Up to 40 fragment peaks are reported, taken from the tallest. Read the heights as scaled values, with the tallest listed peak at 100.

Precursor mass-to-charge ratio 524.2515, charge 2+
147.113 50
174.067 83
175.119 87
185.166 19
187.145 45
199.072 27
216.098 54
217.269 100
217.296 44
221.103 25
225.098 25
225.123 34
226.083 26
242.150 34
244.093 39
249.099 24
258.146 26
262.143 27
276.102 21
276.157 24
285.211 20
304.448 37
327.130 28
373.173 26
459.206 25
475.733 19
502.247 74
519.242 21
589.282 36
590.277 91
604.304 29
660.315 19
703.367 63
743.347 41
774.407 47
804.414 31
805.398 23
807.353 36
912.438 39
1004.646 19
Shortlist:
1. NETIAQEDK: 0.99
Mods: none
Molecular formula: C42H70N12O19
Calculated mass: 1046.4880 Da
Precursor error: +0.4 ppm
Species: Homo sapiens
Order not shown by the fragments: N1-E2, Q6-E7
Marked peaks: y(1) (147.113), y(2) (262.143), y(4) (519.242), y(5) (590.277), y(6) (703.367), y(7) (804.414), b(2) (244.093), y(3)-H2O (373.173), b(2)-H2O (226.083), b(3)-H2O (327.130), a(2) (216.098)

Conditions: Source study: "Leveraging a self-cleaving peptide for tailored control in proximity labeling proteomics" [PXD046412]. This sample is of Homo sapiens origin. The study tests a T2A self-cleaving peptide and a non-cleavable mutant as matched controls for TurboID proximity labeling, so that the protein of interest is present in both experimental and control setups. It is applied to find interactors of the glucocorticoid receptor and the SARS-CoV-2 nucleocapsid and NSP7 proteins in doxycycline-inducible human cells. Protease used: trypsin. The instrument was Q Exactive HF. The peak lists were processed by MaxQuant, which moves fragments of known charge to their 1+ m/z.